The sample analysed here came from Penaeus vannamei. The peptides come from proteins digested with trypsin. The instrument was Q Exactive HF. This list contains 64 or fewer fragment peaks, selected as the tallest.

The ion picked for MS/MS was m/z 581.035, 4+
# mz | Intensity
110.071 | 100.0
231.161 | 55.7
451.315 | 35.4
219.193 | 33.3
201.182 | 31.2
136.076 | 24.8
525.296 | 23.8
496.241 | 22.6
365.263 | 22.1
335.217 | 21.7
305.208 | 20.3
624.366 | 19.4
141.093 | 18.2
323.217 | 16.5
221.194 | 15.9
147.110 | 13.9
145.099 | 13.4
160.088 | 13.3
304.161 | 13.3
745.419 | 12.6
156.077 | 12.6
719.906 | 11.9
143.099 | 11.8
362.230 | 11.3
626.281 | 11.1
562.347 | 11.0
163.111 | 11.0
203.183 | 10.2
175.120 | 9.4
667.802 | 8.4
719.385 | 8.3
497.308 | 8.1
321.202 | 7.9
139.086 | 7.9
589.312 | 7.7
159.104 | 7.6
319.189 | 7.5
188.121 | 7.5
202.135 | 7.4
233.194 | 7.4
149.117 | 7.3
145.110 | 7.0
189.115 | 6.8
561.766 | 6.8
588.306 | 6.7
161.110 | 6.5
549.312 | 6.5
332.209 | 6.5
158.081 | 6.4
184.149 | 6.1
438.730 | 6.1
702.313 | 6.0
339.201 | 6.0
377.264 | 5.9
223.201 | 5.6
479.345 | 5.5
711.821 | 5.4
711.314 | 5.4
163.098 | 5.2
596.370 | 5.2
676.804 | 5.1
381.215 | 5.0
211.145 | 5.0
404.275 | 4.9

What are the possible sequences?
  [+304.2054]-GYVHDDMETSHYMK[+304.2054]	99%

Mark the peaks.
ion	m/z
imm. H	110.071
imm. Y	136.076
b1	362.230
b4^2+	381.215
b5^2+	438.730
y1	451.315
b6^2+	496.241
a2	497.308
b2	525.296
b7^2+	561.766
a3	596.370
b3	624.366
b8^2+	626.281
b9-H2O^2+	667.802
b9^2+	676.804
b10-H2O^2+	711.314
b10-H2O^2+ iso1	711.821
y3	745.419

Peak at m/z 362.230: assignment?
At m/z 362.230: b1, corresponding to the first residue (G), charge 1+.

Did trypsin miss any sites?
Zero.

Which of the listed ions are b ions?
b1, b2, b3, b4, b5, b6, b7, b8 and b9.

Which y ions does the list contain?
y1 and y3.